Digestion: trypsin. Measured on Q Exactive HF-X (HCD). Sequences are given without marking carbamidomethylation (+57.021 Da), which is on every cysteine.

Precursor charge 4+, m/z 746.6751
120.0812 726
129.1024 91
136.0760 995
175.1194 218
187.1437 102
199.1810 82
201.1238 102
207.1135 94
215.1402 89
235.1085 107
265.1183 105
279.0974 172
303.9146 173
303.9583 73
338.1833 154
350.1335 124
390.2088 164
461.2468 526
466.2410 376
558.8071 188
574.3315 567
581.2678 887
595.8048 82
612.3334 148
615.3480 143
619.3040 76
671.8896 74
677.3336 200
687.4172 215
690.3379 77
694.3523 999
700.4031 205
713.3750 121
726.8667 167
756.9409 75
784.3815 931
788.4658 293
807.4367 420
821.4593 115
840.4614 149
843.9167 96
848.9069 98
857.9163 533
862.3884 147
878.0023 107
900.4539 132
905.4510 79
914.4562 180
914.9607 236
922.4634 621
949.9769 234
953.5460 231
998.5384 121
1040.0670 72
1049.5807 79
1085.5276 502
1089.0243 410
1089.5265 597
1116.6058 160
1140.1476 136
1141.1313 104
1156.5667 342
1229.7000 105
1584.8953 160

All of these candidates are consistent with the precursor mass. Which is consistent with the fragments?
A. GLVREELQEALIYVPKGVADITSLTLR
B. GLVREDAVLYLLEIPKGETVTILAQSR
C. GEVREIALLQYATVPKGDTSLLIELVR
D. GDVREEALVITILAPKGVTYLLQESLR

B, GLVREDAVLYLLEIPKGETVTILAQSR.

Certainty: 99%
Labelled peaks:
136.08 → Imm-Y
175.12 → y1
390.21 → y3
461.25 → y4
558.81 → b10++
574.33 → y5
612.33 → int(PKGETV)
615.35 → b11++
671.89 → b12++
687.42 → y6
700.40 → y13++
756.94 → y14++
788.47 → y7
821.46 → y15++
840.46 → b8
878.00 → y16++
953.55 → b9
1040.07 → b19-H2O++
1116.61 → b10
1140.15 → b21-H2O++
1229.70 → b11
1584.90 → b14